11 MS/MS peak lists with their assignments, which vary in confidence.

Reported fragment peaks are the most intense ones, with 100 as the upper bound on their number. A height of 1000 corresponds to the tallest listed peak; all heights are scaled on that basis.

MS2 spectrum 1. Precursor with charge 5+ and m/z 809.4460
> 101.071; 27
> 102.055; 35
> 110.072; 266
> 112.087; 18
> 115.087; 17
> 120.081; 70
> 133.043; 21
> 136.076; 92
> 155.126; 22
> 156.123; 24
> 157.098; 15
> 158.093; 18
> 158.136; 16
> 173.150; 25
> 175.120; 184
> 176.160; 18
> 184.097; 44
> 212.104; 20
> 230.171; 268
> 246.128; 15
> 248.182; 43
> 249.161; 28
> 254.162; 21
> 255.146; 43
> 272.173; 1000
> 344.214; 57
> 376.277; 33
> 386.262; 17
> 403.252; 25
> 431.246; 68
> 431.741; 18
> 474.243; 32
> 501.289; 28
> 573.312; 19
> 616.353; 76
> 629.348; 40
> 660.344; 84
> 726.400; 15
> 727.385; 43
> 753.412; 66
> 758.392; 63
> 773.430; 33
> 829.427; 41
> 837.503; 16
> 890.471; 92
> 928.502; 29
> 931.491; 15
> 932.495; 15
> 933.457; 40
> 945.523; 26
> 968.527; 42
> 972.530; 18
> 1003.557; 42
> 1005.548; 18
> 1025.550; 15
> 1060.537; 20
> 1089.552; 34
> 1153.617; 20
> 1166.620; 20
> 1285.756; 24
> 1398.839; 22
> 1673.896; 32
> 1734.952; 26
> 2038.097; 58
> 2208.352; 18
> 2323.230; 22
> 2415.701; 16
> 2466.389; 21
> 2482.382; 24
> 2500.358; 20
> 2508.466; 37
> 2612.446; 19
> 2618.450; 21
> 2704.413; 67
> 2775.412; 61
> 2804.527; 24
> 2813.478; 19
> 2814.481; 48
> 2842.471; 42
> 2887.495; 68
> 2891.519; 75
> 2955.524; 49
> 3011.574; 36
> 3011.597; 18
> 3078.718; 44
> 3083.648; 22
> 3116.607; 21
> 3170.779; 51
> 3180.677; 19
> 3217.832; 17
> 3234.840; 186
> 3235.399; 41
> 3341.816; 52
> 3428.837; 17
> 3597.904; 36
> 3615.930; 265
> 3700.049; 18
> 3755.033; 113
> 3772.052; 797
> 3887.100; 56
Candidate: (tmt)-NSPPTLEGQHSK(tmt)PFK(tmt)EFVEAC(cam)LNK(tmt)DPR isolated at M+1
Confidence: 0.90
Competing matches: nothing close
Marked peaks: 101.071 = imm Q, 102.055 = imm E, 110.072 = imm H, 112.087 = imm R-NH3, 120.081 = imm F, 133.043 = imm C(cam), 158.093 = y1-NH3, 175.120 = y1, 230.171 = tag ion, 254.162 = y2-H2O, 255.146 = y2-NH3, 272.173 = y2, 344.214 = b1, 403.252 = a2, 431.246 = b2, 726.400 = b5, 968.527 = b7, 1025.550 = b8, 1153.617 = b9, 1734.952 = b12, 2612.446 = b17

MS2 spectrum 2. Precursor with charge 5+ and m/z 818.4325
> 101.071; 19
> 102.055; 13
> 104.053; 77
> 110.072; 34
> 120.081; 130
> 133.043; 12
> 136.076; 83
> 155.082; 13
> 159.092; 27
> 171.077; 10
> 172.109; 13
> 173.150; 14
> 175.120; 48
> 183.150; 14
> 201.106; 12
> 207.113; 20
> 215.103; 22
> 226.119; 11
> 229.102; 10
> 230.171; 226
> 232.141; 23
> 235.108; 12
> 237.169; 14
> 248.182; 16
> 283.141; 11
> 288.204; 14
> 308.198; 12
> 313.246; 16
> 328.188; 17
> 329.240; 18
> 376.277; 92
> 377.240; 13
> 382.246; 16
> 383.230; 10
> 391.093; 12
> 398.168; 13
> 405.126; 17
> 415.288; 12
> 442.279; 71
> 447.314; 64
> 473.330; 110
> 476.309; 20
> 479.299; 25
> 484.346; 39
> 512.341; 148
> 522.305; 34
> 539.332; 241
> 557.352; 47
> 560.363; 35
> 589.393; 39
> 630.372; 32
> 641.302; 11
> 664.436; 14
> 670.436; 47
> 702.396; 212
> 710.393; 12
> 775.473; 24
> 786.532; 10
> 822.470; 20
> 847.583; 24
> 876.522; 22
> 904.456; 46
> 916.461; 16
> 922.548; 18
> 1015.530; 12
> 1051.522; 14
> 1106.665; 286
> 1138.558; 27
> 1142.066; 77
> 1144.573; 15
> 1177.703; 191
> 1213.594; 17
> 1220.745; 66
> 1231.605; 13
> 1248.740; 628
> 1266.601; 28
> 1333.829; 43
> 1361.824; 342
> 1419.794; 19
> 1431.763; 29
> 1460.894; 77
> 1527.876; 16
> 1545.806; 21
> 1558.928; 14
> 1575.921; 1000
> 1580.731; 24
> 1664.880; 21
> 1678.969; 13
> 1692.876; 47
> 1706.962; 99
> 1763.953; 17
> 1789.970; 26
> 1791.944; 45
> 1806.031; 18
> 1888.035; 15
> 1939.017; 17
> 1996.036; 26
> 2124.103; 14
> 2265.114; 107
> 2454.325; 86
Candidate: (tmt)-FLK(tmt)SGDAAIVDMVPGK(tmt)PM(ox)C(cam)VESFSDYPPLGR isolated at M+1
Confidence: 0.80
Competing matches: (tmt)-FLK(tmt)SGDAAIVDMVP(ox)GK(tmt)PMC(cam)VESFSDYPPLGR isolated at M+1 (prob. 0.15)
Positional isomers that this scan does not fully resolve.
Marked peaks for the leading candidate: 102.055 = imm E, 104.053 = imm M, 120.081 = imm F, 133.043 = imm C(cam), 136.076 = imm Y, 155.082 = internal PG, 175.120 = y1, 207.113 = internal SF-CO, 215.103 = internal VD, 230.171 = tag ion, 232.141 = y2, 235.108 = internal SF, 308.198 = internal PPL, 328.188 = internal IVD, 377.240 = b1, 405.126 = internal PM(ox)C(cam), 415.288 = b3-H2O 2+, 442.279 = y4, 512.341 = internal PGK(tmt), 522.305 = y5-NH3, 539.332 = y5, 702.396 = y6, 847.583 = b3, 904.456 = y8, 916.461 = internal PGK(tmt)PM(ox)C(cam), 1051.522 = y9, 1106.665 = b6, 1138.558 = y10, 1177.703 = b7, 1220.745 = a8, 1248.740 = b8, 1333.829 = a9, 1361.824 = b9, 1460.894 = b10, 1575.921 = b11, 1678.969 = a12, 1706.962 = b12, 1806.031 = b13, 2265.114 = y18-NH3

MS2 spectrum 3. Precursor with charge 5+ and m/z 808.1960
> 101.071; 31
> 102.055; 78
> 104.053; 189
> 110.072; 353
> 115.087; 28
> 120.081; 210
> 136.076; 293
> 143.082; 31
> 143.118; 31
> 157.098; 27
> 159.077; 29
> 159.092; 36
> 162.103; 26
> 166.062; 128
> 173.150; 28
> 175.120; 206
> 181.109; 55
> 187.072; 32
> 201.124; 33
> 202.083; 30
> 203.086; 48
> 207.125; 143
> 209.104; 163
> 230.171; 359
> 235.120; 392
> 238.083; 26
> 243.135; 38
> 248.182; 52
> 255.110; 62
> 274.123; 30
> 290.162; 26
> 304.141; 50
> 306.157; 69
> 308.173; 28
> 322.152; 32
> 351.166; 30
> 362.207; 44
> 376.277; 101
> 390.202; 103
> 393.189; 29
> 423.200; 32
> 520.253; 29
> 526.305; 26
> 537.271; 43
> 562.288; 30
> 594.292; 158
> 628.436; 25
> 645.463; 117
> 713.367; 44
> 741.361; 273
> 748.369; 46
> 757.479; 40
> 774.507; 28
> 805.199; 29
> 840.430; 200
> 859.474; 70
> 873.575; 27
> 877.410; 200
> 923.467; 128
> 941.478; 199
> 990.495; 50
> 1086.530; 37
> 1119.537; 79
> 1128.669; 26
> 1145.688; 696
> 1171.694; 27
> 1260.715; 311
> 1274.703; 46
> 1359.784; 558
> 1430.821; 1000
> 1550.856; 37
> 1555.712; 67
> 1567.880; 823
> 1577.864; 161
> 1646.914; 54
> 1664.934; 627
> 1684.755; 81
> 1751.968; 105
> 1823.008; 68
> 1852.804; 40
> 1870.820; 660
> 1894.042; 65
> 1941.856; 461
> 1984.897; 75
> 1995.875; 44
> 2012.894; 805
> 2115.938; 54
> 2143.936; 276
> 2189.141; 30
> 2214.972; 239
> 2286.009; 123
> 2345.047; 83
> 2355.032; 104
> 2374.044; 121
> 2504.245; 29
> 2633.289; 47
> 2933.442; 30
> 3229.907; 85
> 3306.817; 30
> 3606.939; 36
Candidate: (tmt)-C(cam)FGFVTYSNVEEADAAMAASPHAVDGNTVELK(tmt)R plus a sodium ion in place of a proton (+21.982 Da), site not determined
Confidence: 0.90
Competing matches: nothing close
Marked peaks: 102.055 = imm E, 104.053 = imm M, 110.072 = imm H, 115.087 = internal AA-CO, 120.081 = imm F, 136.076 = imm Y, 143.082 = internal AA, 159.077 = internal AS, 175.120 = y1, 181.109 = internal HA-CO, 187.072 = internal AD, 201.124 = internal VT, 202.083 = internal SN, 203.086 = internal AM, 207.125 = internal PH-CO, 209.104 = internal HA, 230.171 = tag ion, 235.120 = internal PH, 243.135 = internal EL, 274.123 = internal AAM, 304.141 = internal SPH-H2O, 306.157 = internal PHA, 308.173 = internal HAV, 322.152 = internal SPH, 362.207 = a1, 390.202 = b1, 393.189 = internal ASPH, 423.200 = internal HAVD, 520.253 = internal PHAVD, 537.271 = b2, 594.292 = b3, 628.436 = y3-NH3, 645.463 = y3, 713.367 = a4, 741.361 = b4, 757.479 = y4-NH3, 774.507 = y4, 840.430 = b5, 873.575 = y5, 923.467 = b6-H2O, 941.478 = b6, 1086.530 = b7-H2O, 1128.669 = y8-NH3, 1145.688 = y8, 1260.715 = y9, 1359.784 = y10, 1430.821 = y11, 1550.856 = y12-NH3, 1567.880 = y12, 1646.914 = y13-H2O, 1664.934 = y13, 1684.755 = b12, 1751.968 = y14, 1823.008 = y15, 1852.804 = b14-H2O, 1870.820 = b14, 1894.042 = y16, 1941.856 = b15, 1984.897 = a16, 1995.875 = b16-NH3, 2012.894 = b16, 2115.938 = a17, 2143.936 = b17, 2214.972 = b18, 2286.009 = b19, 2355.032 = b20-H2O, 2504.245 = y22, 2633.289 = y23, 2933.442 = y26

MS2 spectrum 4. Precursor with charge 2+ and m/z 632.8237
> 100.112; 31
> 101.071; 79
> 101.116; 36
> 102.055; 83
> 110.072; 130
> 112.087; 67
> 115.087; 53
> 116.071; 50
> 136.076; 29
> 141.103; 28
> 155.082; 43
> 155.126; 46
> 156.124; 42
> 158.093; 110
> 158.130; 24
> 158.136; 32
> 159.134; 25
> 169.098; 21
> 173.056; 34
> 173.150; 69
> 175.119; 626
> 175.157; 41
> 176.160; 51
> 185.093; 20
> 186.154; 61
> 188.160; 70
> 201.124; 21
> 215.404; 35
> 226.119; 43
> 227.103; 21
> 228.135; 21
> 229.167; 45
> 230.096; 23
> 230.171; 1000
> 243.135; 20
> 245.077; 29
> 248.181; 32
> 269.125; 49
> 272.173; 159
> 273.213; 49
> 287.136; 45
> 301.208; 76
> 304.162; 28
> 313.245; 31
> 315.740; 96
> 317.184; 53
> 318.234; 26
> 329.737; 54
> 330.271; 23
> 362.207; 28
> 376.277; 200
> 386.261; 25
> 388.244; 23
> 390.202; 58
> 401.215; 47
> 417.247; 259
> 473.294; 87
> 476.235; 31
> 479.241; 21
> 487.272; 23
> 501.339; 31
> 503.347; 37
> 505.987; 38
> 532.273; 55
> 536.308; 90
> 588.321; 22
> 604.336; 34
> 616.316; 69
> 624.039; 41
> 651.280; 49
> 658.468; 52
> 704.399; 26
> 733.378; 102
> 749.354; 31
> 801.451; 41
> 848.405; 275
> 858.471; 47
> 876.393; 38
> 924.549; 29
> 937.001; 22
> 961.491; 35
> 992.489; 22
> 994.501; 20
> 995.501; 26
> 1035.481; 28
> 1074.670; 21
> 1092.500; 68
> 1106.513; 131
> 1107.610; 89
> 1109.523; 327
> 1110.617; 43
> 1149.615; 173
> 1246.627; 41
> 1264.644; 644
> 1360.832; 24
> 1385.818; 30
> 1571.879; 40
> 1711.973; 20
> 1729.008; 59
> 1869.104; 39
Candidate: DK(tmt)MEDIER
Confidence: 0.99
Competing matches: nothing close
Marked peaks: 102.055 = imm E, 112.087 = imm R-NH3, 158.093 = y1-NH3, 175.119 = y1, 230.171 = tag ion, 287.136 = y2-NH3, 304.162 = y2, 417.247 = y3, 473.294 = b2, 532.273 = y4, 604.336 = b3, 733.378 = b4, 848.405 = b5, 961.491 = b6, 1149.615 = y7, 1264.644 = parent

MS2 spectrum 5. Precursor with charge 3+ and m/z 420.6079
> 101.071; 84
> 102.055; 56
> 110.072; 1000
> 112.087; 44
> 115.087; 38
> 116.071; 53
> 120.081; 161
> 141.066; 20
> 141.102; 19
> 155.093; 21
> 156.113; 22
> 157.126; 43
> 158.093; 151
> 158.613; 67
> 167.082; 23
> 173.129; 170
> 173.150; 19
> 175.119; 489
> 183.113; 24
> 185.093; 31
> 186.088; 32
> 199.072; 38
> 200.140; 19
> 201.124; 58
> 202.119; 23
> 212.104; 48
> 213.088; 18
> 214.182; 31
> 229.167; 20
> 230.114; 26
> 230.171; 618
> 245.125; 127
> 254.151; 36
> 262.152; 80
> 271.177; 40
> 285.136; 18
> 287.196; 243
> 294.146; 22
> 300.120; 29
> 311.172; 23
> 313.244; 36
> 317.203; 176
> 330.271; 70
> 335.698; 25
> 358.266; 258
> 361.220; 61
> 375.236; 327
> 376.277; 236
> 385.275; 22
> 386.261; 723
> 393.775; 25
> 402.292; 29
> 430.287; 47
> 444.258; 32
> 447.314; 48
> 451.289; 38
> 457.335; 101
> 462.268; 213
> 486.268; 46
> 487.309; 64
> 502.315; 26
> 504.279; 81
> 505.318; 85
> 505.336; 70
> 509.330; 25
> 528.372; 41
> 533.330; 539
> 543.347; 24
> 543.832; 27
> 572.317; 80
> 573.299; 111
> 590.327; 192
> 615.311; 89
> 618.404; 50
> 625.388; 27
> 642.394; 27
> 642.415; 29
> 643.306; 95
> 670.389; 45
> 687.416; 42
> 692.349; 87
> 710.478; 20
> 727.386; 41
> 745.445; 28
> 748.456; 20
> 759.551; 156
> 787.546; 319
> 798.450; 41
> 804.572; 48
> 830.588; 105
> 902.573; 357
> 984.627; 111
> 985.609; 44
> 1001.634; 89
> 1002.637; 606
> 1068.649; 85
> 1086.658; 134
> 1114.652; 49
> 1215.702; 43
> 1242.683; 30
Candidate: VK(tmt)ANLEK(tmt)
Confidence: 0.70
Competing matches: nothing close
Marked peaks: 102.055 = imm E, 230.171 = tag ion, 358.266 = y1-H2O, 376.277 = y1, 457.335 = b2, 487.309 = y2-H2O, 505.318 = y2, 528.372 = b3, 618.404 = y3, 625.388 = b4-NH3, 642.415 = b4

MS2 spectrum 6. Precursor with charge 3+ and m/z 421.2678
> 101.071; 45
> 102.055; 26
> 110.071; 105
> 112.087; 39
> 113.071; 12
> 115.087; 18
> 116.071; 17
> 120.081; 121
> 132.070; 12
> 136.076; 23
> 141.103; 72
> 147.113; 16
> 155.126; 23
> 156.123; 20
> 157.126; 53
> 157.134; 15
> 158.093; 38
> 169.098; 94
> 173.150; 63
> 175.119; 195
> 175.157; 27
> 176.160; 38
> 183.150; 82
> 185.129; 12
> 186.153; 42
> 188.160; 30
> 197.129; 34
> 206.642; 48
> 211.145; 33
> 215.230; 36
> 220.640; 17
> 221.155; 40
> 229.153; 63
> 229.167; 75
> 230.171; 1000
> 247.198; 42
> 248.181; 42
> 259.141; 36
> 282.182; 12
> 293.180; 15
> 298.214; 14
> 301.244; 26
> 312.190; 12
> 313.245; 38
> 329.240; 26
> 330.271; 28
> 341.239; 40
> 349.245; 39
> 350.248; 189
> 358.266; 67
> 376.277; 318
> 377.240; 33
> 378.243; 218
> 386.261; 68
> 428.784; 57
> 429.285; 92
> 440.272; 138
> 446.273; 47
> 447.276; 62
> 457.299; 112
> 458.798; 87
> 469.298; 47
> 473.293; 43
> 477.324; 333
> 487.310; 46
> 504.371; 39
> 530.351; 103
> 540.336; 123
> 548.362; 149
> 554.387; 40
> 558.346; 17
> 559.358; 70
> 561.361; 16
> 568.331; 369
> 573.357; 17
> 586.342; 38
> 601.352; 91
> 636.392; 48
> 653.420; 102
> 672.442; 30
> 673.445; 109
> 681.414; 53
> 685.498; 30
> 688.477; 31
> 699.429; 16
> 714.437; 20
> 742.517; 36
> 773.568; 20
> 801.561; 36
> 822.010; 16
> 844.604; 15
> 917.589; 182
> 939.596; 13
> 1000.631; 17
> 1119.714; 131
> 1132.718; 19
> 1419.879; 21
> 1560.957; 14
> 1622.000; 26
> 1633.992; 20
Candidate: K(tmt)ENITAK(tmt)
Confidence: 0.25
Competing matches: (tmt)-KENITAK(tmt) (prob. 0.10)
Positional isomers that this scan does not fully resolve.
Marked peaks for the leading candidate: 102.055 = imm E, 221.155 = y4 3+, 230.171 = tag ion, 330.271 = a1, 358.266 = y1-H2O, 376.277 = y1, 469.298 = b2-H2O, 487.310 = b2, 530.351 = y3-H2O, 548.362 = y3, 573.357 = a3, 601.352 = b3, 714.437 = b4

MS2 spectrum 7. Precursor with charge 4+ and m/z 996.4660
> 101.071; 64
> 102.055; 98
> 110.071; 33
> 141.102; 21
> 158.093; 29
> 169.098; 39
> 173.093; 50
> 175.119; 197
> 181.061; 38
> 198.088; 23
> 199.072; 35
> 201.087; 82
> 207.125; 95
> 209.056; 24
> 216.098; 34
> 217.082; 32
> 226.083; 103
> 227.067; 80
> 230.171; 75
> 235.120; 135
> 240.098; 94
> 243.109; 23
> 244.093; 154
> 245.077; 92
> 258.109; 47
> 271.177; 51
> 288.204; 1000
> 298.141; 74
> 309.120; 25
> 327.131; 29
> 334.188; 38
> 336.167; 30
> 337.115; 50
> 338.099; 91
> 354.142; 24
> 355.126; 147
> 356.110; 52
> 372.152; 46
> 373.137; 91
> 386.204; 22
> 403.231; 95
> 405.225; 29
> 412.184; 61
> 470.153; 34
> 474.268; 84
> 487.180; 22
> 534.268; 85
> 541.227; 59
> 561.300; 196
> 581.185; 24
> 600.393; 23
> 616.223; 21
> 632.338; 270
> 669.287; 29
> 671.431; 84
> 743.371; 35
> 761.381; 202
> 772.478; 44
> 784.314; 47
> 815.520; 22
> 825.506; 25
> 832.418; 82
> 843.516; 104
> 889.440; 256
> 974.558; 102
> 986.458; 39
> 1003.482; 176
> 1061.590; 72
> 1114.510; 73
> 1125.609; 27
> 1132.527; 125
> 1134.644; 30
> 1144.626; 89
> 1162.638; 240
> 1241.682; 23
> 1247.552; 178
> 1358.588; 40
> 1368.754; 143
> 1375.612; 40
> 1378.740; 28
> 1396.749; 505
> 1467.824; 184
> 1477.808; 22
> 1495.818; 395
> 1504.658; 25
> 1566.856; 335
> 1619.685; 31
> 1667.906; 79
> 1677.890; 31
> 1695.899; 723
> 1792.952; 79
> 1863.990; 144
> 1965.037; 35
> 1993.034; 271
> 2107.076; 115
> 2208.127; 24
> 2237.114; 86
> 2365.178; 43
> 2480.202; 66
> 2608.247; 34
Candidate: AELK(tmt)TAMSTPHVAEPAENEQDEQDENGAEASADLR
Confidence: 0.99
Competing matches: nothing close
Marked peaks: 101.071 = imm Q, 102.055 = imm E, 110.071 = imm H, 141.102 = internal PA-CO, 158.093 = y1-NH3, 169.098 = internal PA, 173.093 = a2, 175.119 = y1, 201.087 = b2, 207.125 = internal PH-CO, 216.098 = internal EN-CO, 217.082 = internal DE-CO, 226.083 = internal EN-H2O, 227.067 = internal DE-H2O, 230.171 = tag ion, 235.120 = internal PH, 240.098 = internal EQ-H2O, 243.109 = internal NGA, 244.093 = internal EN, 245.077 = internal DE, 258.109 = internal EQ, 271.177 = y2-NH3, 288.204 = y2, 298.141 = internal AEP, 334.188 = internal PHV, 336.167 = internal TPH, 354.142 = internal NEQ-H2O, 355.126 = internal ENE-H2O, 372.152 = internal NEQ, 373.137 = internal ENE, 386.204 = y3-NH3, 403.231 = y3, 405.225 = internal PHVA, 412.184 = internal PAEN, 474.268 = y4, 487.180 = internal NEQD, 534.268 = internal PHVAE, 541.227 = internal PAENE, 561.300 = y5, 600.393 = internal ELK(tmt), 632.338 = y6, 669.287 = internal PAENEQ, 671.431 = b4, 743.371 = y7-H2O, 761.381 = y7, 772.478 = b5, 815.520 = a6, 825.506 = b6-H2O, 832.418 = y8, 843.516 = b6, 889.440 = y9, 974.558 = b7, 986.458 = y10-NH3, 1003.482 = y10, 1061.590 = b8, 1114.510 = y11-H2O, 1132.527 = y11, 1134.644 = a9, 1144.626 = b9-H2O, 1162.638 = b9, 1241.682 = b10-H2O, 1247.552 = y12, 1358.588 = y13-NH3, 1368.754 = a11, 1375.612 = y13, 1378.740 = b11-H2O, 1396.749 = b11, 1467.824 = a12, 1477.808 = b12-H2O, 1495.818 = b12, 1504.658 = y14, 1566.856 = b13, 1619.685 = y15, 1667.906 = a14, 1677.890 = b14-H2O, 1695.899 = b14, 1792.952 = b15, 1863.990 = b16, 1965.037 = a17, 1993.034 = b17, 2107.076 = b18, 2608.247 = b22

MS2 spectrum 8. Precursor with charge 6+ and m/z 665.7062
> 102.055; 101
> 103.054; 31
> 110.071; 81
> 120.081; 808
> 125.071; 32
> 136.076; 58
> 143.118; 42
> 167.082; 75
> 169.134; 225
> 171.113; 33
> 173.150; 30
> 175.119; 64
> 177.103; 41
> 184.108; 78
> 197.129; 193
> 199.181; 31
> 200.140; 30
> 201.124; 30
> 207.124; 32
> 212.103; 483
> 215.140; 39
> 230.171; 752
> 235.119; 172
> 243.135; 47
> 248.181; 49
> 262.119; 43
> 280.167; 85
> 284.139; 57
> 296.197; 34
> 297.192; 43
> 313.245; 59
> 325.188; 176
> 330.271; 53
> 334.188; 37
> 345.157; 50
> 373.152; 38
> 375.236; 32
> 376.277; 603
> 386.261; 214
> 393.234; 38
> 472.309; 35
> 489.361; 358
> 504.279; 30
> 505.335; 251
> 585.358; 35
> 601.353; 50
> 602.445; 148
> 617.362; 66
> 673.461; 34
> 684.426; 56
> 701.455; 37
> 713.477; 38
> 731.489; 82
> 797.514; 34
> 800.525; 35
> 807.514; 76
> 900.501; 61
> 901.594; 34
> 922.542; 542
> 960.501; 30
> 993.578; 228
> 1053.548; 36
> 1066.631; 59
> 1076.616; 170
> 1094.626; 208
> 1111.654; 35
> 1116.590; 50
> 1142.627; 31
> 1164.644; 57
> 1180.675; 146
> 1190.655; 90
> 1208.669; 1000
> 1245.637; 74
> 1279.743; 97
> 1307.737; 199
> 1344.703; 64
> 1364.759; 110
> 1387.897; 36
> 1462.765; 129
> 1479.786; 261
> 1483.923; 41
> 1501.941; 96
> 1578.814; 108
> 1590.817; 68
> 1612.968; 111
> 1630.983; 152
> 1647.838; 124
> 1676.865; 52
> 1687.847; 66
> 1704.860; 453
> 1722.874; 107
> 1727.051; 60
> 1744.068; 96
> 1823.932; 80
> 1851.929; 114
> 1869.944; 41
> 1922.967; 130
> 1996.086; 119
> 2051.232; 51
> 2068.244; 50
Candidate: (tmt)-QAENRLSK(tmt)LNQAASHLEEYNEM(ox)LELILK(tmt) isolated at M+1
Confidence: 0.40
Competing matches: nothing close
Marked peaks: 102.055 = imm E, 110.071 = imm H, 136.076 = imm Y, 230.171 = tag ion, 376.277 = y1, 489.361 = y2, 602.445 = y3, 617.362 = y8 2+, 1053.548 = y15 2+, 1245.637 = y19 2+, 1612.968 = b10

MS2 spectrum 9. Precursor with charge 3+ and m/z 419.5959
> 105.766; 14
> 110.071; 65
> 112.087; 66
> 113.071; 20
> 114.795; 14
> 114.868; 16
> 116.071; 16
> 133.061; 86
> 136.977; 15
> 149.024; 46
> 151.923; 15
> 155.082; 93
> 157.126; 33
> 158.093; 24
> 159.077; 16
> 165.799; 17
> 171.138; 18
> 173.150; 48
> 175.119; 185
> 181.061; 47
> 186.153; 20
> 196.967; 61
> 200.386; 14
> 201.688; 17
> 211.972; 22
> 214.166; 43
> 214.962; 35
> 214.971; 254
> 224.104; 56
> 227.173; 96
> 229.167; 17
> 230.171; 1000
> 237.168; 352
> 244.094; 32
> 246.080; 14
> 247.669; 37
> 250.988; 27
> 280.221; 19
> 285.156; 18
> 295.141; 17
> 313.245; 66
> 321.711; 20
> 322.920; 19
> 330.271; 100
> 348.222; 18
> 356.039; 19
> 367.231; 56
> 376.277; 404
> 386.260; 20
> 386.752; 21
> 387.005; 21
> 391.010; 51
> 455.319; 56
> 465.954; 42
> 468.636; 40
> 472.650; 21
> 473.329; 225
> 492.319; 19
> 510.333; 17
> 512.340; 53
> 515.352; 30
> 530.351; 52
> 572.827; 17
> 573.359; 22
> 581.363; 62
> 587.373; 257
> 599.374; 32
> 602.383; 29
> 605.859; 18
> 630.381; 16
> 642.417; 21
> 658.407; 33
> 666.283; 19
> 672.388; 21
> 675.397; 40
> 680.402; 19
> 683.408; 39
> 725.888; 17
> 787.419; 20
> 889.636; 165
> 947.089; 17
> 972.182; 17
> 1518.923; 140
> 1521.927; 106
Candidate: K(tmt)PGSAGGPK(tmt)
Confidence: 0.95
Competing matches: nothing close
Marked peaks: 230.171 = tag ion, 237.168 = y2 2+, 247.669 = b3-H2O 2+, 330.271 = a1, 376.277 = y1, 455.319 = b2, 473.329 = y2, 512.340 = b3, 530.351 = y3, 581.363 = b4-H2O, 587.373 = y4, 599.374 = b4, 658.407 = y5

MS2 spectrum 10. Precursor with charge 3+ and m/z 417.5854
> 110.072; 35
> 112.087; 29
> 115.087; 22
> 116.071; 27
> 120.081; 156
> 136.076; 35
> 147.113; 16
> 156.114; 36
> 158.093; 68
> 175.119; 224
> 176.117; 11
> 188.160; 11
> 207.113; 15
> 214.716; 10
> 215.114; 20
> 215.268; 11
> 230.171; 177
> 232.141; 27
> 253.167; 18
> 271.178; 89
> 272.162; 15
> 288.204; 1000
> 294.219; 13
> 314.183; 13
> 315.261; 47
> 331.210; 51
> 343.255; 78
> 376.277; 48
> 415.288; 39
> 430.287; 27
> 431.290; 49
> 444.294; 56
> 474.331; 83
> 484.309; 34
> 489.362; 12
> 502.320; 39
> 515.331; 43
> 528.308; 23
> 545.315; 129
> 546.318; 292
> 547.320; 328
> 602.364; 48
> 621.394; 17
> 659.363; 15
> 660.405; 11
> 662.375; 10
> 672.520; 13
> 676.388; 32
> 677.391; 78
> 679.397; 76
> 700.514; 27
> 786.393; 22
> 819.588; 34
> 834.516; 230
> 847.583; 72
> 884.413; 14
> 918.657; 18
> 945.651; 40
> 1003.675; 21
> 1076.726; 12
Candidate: (tmt)-KGSFSALVGR
Confidence: 0.65
Competing matches: K(tmt)GSFSALVGR (prob. 0.35)
Positional isomers that this scan does not fully resolve.
Marked peaks for the leading candidate: 112.087 = imm R-NH3, 120.081 = imm F, 158.093 = y1-NH3, 175.119 = y1, 215.114 = y2-NH3, 230.171 = tag ion, 232.141 = y2, 272.162 = internal SAL, 314.183 = y3-NH3, 331.210 = y3, 415.288 = b2, 444.294 = y4, 484.309 = b3-H2O, 502.320 = b3, 515.331 = y5, 602.364 = y6

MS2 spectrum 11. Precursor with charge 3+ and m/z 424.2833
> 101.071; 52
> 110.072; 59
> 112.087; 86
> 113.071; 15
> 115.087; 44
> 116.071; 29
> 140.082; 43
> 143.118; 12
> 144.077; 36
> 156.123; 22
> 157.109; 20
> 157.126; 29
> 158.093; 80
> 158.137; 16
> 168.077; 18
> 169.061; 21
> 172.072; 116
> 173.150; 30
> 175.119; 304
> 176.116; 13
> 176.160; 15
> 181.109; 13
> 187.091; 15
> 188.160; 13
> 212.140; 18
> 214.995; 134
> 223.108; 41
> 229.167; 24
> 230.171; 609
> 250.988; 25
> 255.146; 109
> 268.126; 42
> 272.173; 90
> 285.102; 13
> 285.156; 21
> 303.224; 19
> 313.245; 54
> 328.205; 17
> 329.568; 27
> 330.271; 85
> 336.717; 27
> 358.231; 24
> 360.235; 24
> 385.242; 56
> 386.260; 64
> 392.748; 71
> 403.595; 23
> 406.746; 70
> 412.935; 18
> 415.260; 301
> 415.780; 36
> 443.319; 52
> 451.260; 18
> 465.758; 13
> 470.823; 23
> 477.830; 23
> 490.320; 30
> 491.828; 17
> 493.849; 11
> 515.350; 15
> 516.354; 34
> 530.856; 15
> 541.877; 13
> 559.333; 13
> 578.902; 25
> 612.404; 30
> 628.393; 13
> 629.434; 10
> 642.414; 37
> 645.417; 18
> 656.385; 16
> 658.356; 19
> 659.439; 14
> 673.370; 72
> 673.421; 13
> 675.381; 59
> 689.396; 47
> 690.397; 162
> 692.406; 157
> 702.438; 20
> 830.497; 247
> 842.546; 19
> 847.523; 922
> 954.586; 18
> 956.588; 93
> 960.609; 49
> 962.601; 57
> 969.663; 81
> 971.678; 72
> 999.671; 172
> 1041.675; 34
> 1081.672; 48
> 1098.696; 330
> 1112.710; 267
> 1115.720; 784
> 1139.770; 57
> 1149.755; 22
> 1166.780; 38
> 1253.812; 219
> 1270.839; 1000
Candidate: NGIK(tmt)K(tmt)PR
Confidence: 0.90
Competing matches: nothing close
Marked peaks: 112.087 = imm R-NH3, 144.077 = a2, 157.109 = y1-H2O, 158.093 = y1-NH3, 172.072 = b2, 175.119 = y1, 230.171 = tag ion, 255.146 = y2-NH3, 272.173 = y2, 285.156 = b3, 329.568 = y4 3+, 491.828 = b5-NH3 2+, 493.849 = y4 2+, 541.877 = y5-NH3 2+, 578.902 = y6 2+, 612.404 = y3-NH3, 629.434 = y3, 642.414 = b4, 969.663 = y4-NH3, 971.678 = a5, 999.671 = b5, 1139.770 = y6-NH3, 1270.839 = parent

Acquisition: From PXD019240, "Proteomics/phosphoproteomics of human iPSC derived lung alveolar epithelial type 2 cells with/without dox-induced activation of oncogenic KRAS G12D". Sample species: Homo sapiens. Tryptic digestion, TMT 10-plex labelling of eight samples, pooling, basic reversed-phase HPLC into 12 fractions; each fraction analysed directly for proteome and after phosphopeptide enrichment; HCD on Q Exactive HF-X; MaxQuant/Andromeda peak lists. The protease used was trypsin. Analysis was carried out on Q Exactive HF-X. Fragments with a clear isotope pattern were recalculated as singly charged ions.